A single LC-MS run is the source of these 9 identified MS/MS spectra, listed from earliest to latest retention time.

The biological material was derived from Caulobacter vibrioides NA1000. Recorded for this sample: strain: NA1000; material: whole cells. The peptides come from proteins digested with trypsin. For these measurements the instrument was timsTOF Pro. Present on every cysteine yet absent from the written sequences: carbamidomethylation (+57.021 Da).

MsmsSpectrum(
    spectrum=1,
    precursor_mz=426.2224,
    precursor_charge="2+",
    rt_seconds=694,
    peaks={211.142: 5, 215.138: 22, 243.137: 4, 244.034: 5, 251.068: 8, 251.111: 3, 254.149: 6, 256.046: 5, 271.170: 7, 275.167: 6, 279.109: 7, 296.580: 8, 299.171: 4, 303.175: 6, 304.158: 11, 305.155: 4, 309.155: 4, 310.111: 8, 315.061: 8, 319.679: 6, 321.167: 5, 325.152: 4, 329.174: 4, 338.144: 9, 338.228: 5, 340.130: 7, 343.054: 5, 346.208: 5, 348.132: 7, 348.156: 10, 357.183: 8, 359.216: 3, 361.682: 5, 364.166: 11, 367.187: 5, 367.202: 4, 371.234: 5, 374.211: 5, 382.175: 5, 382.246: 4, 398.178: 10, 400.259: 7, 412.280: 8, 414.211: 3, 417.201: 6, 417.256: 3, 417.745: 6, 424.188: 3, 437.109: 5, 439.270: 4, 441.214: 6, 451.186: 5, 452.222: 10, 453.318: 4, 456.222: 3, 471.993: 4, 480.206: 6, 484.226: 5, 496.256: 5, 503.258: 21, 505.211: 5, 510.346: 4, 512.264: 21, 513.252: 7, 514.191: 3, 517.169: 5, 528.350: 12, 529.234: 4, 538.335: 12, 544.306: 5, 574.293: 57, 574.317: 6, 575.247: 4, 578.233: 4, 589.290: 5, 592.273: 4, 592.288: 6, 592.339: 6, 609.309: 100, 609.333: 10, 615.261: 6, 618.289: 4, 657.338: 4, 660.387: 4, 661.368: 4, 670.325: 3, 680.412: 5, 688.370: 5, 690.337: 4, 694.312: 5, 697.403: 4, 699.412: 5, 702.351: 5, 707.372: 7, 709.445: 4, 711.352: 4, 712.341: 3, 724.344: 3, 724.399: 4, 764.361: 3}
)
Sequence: EIPAHER
How sure: probable
Precursor mass error: +0.6 ppm
Order not fixed by the main ion series: E1-I2, E6-R7
Matched peaks: 609.309 [y5+], 215.138 [a2+], 512.264 [y4+], 304.158 [y2+], 338.144 [int(AHE)], 441.214 [y3+], 592.288 [y5-NH3+], 243.137 [b2+], 305.155 [y5++], 424.188 [y3-NH3+]

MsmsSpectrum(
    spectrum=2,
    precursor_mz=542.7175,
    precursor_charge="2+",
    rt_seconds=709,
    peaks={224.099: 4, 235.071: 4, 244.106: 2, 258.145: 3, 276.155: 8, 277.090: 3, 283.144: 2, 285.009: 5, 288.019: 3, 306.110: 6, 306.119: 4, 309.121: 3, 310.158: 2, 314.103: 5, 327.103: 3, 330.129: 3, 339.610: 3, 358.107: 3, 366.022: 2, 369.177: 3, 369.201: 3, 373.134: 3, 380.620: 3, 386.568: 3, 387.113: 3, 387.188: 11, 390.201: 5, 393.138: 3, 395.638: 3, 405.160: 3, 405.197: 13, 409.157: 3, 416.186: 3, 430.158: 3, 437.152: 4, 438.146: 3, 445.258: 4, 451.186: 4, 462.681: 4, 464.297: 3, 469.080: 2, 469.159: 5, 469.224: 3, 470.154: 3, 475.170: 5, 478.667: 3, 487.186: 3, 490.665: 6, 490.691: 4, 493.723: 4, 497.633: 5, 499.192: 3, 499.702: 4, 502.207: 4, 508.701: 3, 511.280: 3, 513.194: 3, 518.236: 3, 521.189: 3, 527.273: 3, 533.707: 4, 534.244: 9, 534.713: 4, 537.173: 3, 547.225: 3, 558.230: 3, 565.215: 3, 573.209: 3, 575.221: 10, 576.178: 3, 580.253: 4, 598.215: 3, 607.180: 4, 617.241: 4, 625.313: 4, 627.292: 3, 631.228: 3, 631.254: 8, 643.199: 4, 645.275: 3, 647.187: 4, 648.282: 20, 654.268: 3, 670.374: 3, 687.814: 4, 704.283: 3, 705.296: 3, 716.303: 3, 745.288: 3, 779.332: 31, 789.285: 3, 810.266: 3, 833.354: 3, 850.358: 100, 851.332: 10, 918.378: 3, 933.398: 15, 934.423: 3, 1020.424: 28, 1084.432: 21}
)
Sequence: SM(+15.99)AMNEEEK
How sure: confident
Precursor mass error: -0.8 ppm
Order not fixed by the main ion series: S1-M2, E8-K9
Matched peaks: 850.358 [y7+], 779.332 [y6+], 1084.432 [p+], 648.282 [y5+], 933.398 [y8-CH4SO+], 405.197 [y3+], 387.188 [y3-H2O+], 534.244 [y4+], 631.254 [y5-NH3+], 276.155 [y2+], 306.110 [b3+], 437.152 [b4+], 235.071 [b2+], 490.691 [y8-NH3++], 533.707 [p-H2O++], 409.157 [a4+], 373.134 [int(NEE)], 258.145 [y2-H2O+]

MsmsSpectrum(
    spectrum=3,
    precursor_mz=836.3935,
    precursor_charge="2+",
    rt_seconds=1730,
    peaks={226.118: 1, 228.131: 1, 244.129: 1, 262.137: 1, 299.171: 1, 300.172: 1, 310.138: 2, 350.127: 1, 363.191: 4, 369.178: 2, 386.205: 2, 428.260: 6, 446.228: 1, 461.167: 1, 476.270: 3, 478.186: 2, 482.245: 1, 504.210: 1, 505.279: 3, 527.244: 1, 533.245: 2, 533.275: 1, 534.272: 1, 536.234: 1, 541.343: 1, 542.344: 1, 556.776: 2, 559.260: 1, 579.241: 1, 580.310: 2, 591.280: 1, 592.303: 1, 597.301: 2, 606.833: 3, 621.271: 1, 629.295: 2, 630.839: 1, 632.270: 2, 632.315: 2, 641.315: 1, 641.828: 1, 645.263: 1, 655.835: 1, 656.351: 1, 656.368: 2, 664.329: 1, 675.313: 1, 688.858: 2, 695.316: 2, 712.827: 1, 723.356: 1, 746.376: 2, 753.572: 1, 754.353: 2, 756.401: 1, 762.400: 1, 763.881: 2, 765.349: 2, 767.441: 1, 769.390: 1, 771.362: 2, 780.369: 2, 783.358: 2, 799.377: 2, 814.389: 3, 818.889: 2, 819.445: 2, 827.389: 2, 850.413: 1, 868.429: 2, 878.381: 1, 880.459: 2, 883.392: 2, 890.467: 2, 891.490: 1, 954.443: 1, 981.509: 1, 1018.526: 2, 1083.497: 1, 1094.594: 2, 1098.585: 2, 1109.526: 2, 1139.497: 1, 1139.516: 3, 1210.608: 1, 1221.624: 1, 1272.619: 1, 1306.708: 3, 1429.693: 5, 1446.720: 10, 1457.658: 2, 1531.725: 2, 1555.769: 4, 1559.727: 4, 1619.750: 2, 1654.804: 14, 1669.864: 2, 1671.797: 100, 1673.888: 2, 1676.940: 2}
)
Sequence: DKAAFGQAEYDITDK
How sure: probable
Precursor mass error: -3.8 ppm
Order not fixed by the main ion series: D1-K2, G6-Q7, Y10-D11, D14-K15
Matched peaks: 363.191 [y3+], 505.279 [a5+], 1139.516 [y10+], 476.270 [y4+], 754.353 [y6+], 386.205 [b4+], 533.245 [y9-NH3++], 827.389 [p-H2O++], 883.392 [y7+], 369.178 [b4-NH3+], 262.137 [y2+], 533.275 [b5+], 244.129 [b2+], 226.118 [b2-H2O+], 954.443 [y8+]

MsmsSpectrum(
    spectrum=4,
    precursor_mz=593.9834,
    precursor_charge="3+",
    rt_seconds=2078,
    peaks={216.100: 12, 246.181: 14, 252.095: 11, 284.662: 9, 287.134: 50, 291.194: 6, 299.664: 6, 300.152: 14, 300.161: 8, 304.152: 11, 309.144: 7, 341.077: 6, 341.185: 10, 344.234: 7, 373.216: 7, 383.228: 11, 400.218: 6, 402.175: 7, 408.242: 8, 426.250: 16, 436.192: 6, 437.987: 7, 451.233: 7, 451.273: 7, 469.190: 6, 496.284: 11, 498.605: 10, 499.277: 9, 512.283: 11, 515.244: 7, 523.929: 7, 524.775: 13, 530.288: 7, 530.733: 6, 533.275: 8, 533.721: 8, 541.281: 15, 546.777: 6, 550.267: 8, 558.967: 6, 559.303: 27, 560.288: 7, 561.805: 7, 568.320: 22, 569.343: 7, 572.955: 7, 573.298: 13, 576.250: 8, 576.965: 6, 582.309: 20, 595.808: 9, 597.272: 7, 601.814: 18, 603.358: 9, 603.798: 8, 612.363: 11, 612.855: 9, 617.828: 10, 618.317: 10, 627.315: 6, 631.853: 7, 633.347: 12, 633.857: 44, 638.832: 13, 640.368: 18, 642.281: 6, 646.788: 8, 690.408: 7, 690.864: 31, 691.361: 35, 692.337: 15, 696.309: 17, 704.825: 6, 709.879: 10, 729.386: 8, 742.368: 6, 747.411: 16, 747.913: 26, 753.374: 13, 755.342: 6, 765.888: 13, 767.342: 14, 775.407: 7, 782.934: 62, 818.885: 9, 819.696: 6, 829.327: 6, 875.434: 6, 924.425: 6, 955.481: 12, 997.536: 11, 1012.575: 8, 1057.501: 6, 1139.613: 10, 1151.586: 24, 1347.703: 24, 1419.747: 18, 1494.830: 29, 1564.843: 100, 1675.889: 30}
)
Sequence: SQAIDIERALDAAHAAK
How sure: probable
Precursor mass error: +0.5 ppm
Order not fixed by the main ion series: S1-Q2, I6-E7, R8-D11, H14-K17
Matched peaks: 1564.843 [y15+], 782.934 [y15++], 287.134 [b3+], 691.361 [y13++ 13C], 690.864 [y13++], 1675.889 [y16-NH3+], 747.913 [y14++ 13C], 568.320 [y6+], 747.411 [y14++], 426.250 [y4+], 300.152 [int(AID)], 216.100 [b2+], 633.347 [y12++], 512.283 [y10++], 498.605 [y14+++], 284.662 [y6++], 515.244 [b5+], 400.218 [b4+]

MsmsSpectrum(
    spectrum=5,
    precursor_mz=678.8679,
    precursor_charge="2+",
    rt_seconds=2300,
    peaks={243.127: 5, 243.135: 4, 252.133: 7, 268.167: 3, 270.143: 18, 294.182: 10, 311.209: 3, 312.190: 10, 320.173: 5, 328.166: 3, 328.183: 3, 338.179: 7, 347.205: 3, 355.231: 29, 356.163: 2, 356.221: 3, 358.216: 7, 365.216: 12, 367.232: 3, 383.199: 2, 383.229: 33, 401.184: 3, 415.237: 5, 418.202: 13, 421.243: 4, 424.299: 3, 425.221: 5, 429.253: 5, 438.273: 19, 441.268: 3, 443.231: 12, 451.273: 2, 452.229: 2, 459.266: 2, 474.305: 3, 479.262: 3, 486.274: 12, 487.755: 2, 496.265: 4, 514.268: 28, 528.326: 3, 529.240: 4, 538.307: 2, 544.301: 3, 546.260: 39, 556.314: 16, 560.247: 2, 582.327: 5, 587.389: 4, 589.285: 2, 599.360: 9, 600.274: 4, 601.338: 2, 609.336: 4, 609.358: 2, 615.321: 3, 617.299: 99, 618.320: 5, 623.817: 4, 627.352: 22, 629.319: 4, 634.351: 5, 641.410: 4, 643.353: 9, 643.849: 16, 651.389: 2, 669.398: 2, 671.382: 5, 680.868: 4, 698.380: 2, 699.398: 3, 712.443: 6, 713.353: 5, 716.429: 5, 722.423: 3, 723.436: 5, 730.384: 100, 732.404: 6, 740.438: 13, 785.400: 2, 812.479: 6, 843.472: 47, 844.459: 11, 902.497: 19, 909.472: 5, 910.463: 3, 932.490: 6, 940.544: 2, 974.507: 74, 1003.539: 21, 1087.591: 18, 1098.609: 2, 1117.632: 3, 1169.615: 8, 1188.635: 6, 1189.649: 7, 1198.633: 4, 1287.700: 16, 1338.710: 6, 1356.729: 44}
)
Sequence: APTLMLLAQNER
How sure: confident
Precursor mass error: -1.4 ppm
Order not fixed by the main ion series: N10-R12
Matched peaks: 730.384 [y6+], 617.299 [y5+], 974.507 [y8+], 843.472 [y7+], 1356.729 [p+], 546.260 [y4+], 383.229 [b4+], 355.231 [a4+], 514.268 [b5+], 627.352 [b6+], 1087.591 [y9+], 270.143 [b3+], 556.314 [int(PTLML)], 740.438 [b7+], 418.202 [y3+], 486.274 [a5+], 443.231 [int(PTLM)], 365.216 [b4-H2O+], 312.190 [int(PTL)], 294.182 [int(PTL-H2O)], 599.360 [a6+], 643.353 [y11++], 252.133 [b3-H2O+], 358.216 [int(LML)], 1189.649 [y10+ 13C], 712.443 [a7+], 1188.635 [y10+], 713.353 [y6-NH3+], 429.253 [int(MLLA)], 634.351 [y11-H2O++], 496.265 [b5-H2O+], 600.274 [y5-NH3+], 529.240 [y4-NH3+], 609.336 [b6-H2O+], 401.184 [y3-NH3+], 544.301 [y9++], 722.423 [b7-H2O+], 487.755 [y8++], 669.398 [int(PTLMLL)], 459.266 [int(TLML)]

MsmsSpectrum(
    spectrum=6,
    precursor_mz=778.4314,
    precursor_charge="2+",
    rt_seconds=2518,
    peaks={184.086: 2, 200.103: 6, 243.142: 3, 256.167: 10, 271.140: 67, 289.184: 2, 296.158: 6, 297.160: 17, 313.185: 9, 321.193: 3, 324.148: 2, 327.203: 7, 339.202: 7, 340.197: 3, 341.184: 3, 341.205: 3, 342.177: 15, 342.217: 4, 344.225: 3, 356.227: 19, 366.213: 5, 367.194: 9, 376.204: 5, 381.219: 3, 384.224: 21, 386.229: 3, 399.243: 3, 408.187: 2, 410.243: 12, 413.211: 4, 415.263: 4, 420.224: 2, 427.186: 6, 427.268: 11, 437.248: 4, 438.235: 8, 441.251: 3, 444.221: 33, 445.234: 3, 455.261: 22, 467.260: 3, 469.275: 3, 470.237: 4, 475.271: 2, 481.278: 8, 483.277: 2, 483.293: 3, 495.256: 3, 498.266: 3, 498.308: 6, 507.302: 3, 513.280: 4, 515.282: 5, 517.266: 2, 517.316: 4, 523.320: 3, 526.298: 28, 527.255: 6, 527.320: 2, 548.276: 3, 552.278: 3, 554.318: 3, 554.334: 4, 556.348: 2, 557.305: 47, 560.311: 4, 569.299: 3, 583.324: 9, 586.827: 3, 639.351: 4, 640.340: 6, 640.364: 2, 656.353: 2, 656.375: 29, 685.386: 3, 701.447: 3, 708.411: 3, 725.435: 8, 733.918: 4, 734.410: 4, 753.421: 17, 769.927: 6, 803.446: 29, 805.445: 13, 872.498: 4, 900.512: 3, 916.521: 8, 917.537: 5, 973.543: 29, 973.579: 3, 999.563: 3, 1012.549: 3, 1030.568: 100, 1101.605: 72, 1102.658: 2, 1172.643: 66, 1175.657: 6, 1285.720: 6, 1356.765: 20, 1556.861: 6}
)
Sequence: IAAAQASLAQKAGEAR
How sure: probable
Precursor mass error: +0.3 ppm
Order not fixed by the main ion series: I1-A3, S7-R16
Matched peaks: 1030.568 [y10+], 1101.605 [y11+], 271.140 [int(AAQ)], 526.298 [b6+], 455.261 [b5+], 342.177 [int(AAAQ)], 427.268 [a5+], 256.167 [b3+], 438.235 [b5-NH3+], 327.203 [b4+], 498.308 [a6+], 769.927 [p-NH3++], 437.248 [b5-H2O+], 554.318 [b12-NH3++], 708.411 [b8-H2O+], 1012.549 [y10-H2O+]

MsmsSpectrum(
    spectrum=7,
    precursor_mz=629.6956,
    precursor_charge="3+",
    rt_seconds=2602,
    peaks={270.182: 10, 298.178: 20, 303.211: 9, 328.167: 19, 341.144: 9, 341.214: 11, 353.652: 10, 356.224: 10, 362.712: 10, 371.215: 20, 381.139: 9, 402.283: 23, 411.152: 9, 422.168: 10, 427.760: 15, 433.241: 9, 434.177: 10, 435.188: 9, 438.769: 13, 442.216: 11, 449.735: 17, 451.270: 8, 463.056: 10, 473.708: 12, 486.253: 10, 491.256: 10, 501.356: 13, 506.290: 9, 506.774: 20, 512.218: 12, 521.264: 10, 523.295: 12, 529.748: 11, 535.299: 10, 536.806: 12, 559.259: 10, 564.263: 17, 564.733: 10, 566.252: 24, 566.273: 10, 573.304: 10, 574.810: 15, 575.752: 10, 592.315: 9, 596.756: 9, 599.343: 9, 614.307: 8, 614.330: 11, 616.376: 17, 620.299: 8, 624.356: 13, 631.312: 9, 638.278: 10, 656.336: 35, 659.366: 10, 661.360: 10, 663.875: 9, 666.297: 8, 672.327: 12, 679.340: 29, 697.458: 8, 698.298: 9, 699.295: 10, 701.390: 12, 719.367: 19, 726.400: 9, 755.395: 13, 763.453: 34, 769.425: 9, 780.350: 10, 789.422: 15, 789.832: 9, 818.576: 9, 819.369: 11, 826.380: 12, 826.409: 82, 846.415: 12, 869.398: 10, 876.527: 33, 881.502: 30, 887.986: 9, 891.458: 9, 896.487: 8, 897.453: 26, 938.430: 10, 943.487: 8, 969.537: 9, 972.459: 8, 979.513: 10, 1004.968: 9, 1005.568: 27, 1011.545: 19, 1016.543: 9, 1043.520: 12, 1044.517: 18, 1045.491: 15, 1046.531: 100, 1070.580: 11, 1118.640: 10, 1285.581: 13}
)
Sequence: IGDKQNLLEIFDVVKR
How sure: confident
Precursor mass error: +1.3 ppm
Order not fixed by the main ion series: I1-N6, K15-R16
Matched peaks: 656.336 [b6+], 763.453 [y6+], 876.527 [y7+], 1005.568 [y8+], 402.283 [y3+], 1011.545 [b9+], 616.376 [y5+], 438.769 [y7++], 501.356 [y4+], 1118.640 [y9+], 303.211 [y2+], 599.343 [y5-NH3+], 433.241 [b8-NH3++], 769.425 [b7+]

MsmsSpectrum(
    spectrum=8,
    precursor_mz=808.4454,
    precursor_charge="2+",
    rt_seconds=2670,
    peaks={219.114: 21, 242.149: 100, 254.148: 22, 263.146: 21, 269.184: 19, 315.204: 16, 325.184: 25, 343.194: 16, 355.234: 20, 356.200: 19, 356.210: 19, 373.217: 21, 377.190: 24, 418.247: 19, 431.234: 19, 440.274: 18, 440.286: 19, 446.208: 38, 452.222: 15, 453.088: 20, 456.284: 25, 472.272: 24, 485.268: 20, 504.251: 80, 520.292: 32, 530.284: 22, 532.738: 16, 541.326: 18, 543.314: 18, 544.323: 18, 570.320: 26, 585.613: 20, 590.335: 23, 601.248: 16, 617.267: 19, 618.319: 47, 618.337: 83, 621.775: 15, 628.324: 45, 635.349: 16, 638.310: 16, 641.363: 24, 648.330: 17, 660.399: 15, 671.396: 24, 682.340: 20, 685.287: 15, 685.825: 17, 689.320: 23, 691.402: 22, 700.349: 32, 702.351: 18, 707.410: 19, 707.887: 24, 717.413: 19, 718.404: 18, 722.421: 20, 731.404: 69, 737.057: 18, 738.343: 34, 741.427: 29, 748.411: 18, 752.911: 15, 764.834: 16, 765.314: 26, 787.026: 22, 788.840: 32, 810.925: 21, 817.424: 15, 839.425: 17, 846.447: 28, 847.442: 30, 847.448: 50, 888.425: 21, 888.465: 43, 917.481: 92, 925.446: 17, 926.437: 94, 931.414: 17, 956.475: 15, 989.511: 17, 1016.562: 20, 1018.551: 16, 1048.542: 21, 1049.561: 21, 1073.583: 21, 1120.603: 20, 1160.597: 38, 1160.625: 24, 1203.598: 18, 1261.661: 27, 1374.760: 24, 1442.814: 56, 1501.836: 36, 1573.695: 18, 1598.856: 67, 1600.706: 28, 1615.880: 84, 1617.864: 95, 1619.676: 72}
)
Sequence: GLALTSGGLEVLQAMR
How sure: confident
Precursor mass error: -0.0 ppm
Order not fixed by the main ion series: G1-A3, G8-L9, L12-Q13, A14-R16
Matched peaks: 242.149 [b3+], 1615.880 [p+], 618.337 [y5+], 1160.597 [y11+], 846.447 [y7+], 1261.661 [y12+], 456.284 [b5+], 1374.760 [y13+], 377.190 [y3+], 1073.583 [y10+], 355.234 [b4+], 1016.562 [y9+], 717.413 [y6+], 543.314 [b6+]
Probably co-isolated: TLEGVEAWIEAGVSR (2+, m/z 808.92): 618.319 [y6+], 700.349 [b7+], 731.404 [y7+], 917.481 [y8+]

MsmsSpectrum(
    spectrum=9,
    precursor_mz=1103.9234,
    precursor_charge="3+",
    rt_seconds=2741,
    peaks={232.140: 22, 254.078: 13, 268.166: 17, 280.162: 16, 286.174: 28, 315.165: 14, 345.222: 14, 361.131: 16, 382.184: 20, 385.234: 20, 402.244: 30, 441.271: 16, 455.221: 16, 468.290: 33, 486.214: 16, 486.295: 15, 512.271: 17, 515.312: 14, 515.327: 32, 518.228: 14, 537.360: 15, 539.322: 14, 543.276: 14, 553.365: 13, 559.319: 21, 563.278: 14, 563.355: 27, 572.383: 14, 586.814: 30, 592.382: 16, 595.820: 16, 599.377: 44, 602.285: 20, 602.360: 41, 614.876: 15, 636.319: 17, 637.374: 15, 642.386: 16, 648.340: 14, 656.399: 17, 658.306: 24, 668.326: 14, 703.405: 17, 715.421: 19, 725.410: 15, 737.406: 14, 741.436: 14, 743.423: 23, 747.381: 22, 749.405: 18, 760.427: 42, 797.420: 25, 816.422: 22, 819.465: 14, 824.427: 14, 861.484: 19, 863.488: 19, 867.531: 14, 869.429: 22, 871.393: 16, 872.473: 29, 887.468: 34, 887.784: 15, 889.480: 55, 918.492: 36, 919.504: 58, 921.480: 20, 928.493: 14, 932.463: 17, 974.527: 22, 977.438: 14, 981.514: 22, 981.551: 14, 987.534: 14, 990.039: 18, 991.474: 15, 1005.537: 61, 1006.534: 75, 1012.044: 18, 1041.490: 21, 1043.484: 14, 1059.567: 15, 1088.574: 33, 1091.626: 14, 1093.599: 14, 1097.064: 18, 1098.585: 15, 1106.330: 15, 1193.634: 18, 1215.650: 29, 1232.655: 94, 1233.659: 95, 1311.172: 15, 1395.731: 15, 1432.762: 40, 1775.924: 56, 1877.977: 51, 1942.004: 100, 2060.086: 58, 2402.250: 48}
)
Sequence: IATVTLGSFGAATIDSSALTTVNLSGTGTSLGIGR
How sure: confident
Precursor mass error: +0.6 ppm
Order not fixed by the main ion series: I1-T3, V4-T5, F9-T20, T21-V22, N23-L24, G34-R35
Matched peaks: 1233.659 [y13+ 13C], 1232.655 [y13+], 1006.534 [y11+ 13C], 1005.537 [y11+], 2060.086 [b22-H2O+], 1877.977 [b20+], 2402.250 [y26-H2O+], 599.377 [b6+], 760.427 [y8+], 602.360 [y6+], 1432.762 [y15+], 918.492 [y10+], 468.290 [b5-H2O+], 515.327 [y5+], 402.244 [y4+], 872.473 [b9-H2O+], 1215.650 [y13-NH3+], 286.174 [b3+], 743.423 [b8+], 232.140 [y2+], 861.484 [y9+], 703.405 [y7+], 268.166 [b3-H2O+], 656.399 [b7+], 486.295 [b5+], 725.410 [b8-H2O+], 315.165 [int(TVN)], 345.222 [y3+], 987.534 [y11-H2O+]